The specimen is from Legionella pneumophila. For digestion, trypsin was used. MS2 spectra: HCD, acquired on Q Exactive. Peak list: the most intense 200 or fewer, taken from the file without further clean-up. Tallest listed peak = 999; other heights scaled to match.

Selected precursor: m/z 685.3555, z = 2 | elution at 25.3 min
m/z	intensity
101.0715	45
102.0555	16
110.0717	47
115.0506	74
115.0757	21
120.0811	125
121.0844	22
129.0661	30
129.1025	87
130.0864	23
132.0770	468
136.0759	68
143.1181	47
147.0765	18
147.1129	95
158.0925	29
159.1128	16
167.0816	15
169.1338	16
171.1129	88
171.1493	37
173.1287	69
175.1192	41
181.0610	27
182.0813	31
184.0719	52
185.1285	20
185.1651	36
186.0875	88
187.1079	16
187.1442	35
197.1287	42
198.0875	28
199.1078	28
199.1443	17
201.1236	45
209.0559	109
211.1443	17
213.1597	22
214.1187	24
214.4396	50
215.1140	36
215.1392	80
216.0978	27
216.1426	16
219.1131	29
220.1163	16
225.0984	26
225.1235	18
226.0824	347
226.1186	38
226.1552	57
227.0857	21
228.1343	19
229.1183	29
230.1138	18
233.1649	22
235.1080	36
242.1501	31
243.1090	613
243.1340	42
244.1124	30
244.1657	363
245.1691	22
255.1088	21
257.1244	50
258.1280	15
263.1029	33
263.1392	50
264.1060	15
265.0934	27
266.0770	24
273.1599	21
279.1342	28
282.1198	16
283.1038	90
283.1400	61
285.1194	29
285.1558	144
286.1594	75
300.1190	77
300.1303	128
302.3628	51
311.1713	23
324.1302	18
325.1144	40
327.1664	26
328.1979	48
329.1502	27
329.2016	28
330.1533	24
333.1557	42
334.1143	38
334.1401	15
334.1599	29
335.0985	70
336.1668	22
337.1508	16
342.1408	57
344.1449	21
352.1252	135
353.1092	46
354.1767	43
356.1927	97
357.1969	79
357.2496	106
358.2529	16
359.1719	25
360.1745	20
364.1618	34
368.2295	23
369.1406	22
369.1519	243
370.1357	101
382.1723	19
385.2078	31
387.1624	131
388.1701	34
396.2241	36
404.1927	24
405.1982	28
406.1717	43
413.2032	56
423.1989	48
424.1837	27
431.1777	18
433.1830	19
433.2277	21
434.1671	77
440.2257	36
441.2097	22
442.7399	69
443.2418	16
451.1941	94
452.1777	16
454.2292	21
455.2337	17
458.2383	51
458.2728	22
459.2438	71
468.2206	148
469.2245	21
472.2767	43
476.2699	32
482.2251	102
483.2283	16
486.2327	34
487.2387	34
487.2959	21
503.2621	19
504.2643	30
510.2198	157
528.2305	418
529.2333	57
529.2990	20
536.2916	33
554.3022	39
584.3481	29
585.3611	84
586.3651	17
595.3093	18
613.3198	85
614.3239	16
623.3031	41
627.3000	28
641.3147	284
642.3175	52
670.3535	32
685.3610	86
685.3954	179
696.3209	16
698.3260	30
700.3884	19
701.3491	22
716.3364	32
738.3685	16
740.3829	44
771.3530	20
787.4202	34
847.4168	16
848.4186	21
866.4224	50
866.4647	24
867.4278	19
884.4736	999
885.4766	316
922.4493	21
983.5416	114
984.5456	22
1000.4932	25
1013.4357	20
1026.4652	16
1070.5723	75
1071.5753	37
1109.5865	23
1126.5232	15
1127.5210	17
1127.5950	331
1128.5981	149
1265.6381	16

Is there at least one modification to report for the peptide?
No reportable modification.

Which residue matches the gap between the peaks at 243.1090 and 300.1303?
Here the gap is 57.0213, a match for glycine (G) with its residue mass of 57.0215.

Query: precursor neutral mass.
Mass (neutral) 1368.696 Da, computed as (m/z − 1.00728) × 2.

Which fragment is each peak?
m/z 147.1129: y1
m/z 244.1657: y2
m/z 357.2496: y3
m/z 472.2767: y4
m/z 585.3611: y5
m/z 700.3884: y6
m/z 787.4202: y7
m/z 884.4736: y8
m/z 442.7399: y8++
m/z 983.5416: y9
m/z 1070.5723: y10
m/z 1127.5950: y11
m/z 243.1090: b2
m/z 300.1303: b3
m/z 387.1624: b4
m/z 486.2327: b5
m/z 129.1025: y1-H2O
m/z 130.0864: y1-NH3
m/z 226.1552: y2-H2O
m/z 385.2078: y7-H2O++
m/z 866.4647: y8-H2O
m/z 1109.5865: y11-H2O
m/z 225.0984: b2-H2O
m/z 226.0824: b2-NH3
m/z 282.1198: b3-H2O
m/z 283.1038: b3-NH3
m/z 369.1519: b4-H2O
m/z 370.1357: b4-NH3
m/z 468.2206: b5-H2O
m/z 215.1140: a2
m/z 458.2383: a5
m/z 158.0925: int QG-CO
m/z 159.1128: int SV-CO
m/z 169.1338: int VP-CO
m/z 186.0875: int QG
m/z 187.1079: int SV
m/z 197.1287: int VP
m/z 201.1236: int DL-CO
m/z 211.1443: int IP
m/z 229.1183: int DL
m/z 300.1190: int PSD
m/z 344.1449: int DLD
m/z 413.2032: int PSDL
m/z 431.1777: int SDLD
m/z 528.2305: int PSDLD
m/z 641.3147: int PSDLDI
m/z 101.0715: imm. Q
m/z 227.0857: b2-NH3 isotope
m/z 244.1124: b2 isotope
m/z 245.1691: y2 isotope
m/z 358.2529: y3 isotope
m/z 443.2418: y8++ isotope
m/z 469.2245: b5-H2O isotope
m/z 529.2333: int PSDLD isotope
m/z 586.3651: y5 isotope
m/z 642.3175: int PSDLDI isotope
m/z 885.4766: y8 isotope
m/z 984.5456: y9 isotope
m/z 1071.5753: y10 isotope
m/z 1128.5981: y11 isotope

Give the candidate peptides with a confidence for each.
NQGSVPSDLDIPK
Chance of being right: 99%

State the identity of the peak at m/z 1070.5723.
The ion at m/z 1070.5723 is y10, corresponding to the last 10 residues (SVPSDLDIPK), charge 1+.

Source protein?
Cell division protein FtsQ (ftsQ, A0A2S6EV54), residues 127 to 139.

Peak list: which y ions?
y1, y2, y3, y4, y5, y6, y7, y8, y9, y10 and y11.

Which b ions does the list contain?
b2, b3, b4 and b5.